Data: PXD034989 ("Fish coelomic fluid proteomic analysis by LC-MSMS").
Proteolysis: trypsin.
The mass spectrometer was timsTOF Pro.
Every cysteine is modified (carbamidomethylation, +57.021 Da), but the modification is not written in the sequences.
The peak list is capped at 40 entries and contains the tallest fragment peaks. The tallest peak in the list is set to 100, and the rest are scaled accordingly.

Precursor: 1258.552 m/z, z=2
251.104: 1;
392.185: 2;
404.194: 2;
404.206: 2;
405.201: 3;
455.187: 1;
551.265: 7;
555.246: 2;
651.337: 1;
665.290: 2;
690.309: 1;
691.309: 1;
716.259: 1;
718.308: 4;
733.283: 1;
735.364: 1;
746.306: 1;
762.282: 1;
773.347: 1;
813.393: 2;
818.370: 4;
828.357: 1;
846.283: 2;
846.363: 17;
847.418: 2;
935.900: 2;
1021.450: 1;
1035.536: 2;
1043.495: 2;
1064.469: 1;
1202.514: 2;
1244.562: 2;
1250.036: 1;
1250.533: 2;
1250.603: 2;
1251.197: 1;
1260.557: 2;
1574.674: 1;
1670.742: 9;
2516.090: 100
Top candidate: IYDYYQPSDQAETEYVFPCK (confidence 90%)
Mods: only the fixed ones
Formula: C115H158N24O38S
Monoisotopic mass: 2515.0890 Da
Matched intensity: 81%
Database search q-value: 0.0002
Stretches of unproven order: I1-D3, P7-E12, Y15-V16, P18-K20
Marked peaks: 404.19 y3, 551.27 y4, 813.39 y6, 1043.50 y8, 1670.74 y14, 392.19 b3, 555.25 b4, 718.31 b5, 846.36 b6, 1574.67 b13, 828.36 b6-H2O, 690.31 a5, 818.37 a6, 1250.04 precursor-NH3++, 2516.09 precursor, 1250.53 precursor-NH3++ iso1